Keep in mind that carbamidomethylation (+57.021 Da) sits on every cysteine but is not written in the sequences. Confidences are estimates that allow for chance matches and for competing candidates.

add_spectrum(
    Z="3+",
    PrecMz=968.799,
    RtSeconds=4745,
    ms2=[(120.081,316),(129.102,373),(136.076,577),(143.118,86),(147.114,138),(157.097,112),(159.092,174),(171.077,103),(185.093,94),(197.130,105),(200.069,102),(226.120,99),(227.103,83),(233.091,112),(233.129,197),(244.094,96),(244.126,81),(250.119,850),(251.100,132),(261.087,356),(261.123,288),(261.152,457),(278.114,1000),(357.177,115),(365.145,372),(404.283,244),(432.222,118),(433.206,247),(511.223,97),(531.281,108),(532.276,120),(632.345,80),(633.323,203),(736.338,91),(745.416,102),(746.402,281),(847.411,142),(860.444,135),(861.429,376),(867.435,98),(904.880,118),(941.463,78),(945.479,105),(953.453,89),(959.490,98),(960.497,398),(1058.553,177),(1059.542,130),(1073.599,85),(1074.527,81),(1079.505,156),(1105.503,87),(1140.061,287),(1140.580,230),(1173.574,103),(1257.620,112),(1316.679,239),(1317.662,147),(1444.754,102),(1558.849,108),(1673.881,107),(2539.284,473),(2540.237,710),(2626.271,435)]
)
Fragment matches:
147.114,y(1)
261.152,y(2)
433.206,y(4)
532.276,y(5)
633.323,y(6)
746.402,y(7)
861.429,y(8)
960.497,y(9)
1073.599,y(10)
1316.679,y(12)
1444.754,y(13)
1058.553,y(19)++
1140.061,y(20)++
2539.284,y(22)
2626.271,y(23)
278.114,b(2)
365.145,b(3)
1079.505,b(18)++
129.102,y(1)-H2O
244.126,y(2)-NH3
261.087,b(2)-NH3
250.119,a(2)
157.097,internal-VG
185.093,internal-SP
233.129,internal-PY-CO
244.094,internal-DQ
261.123,internal-PY
357.177,internal-DQI
511.223,internal-YSPY
136.076,Y immonium
Shortlist:
1) NYSPYYNTIDDLKDQIVDLTVGN[Deamidated]NK picked at isotope +1, probability 0.25
2) NYSPYYN[Deamidated]TIDDLKDQIVDLTVGN[Deamidated]NK, probability 0.25
3) NYSPYYNTIDDLKDQ[Deamidated]IVDLTVGN[Deamidated]NK, probability 0.20
4) another sequence or form, probability 0.30
Measured neutral mass: 2903.375 Da (M+1 peak)

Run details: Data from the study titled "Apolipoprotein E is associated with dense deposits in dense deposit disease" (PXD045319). The biological material was derived from Homo sapiens. Sample conditions: material: laser-microdissected glomeruli (FFPE kidney biopsy). The protease here was trypsin.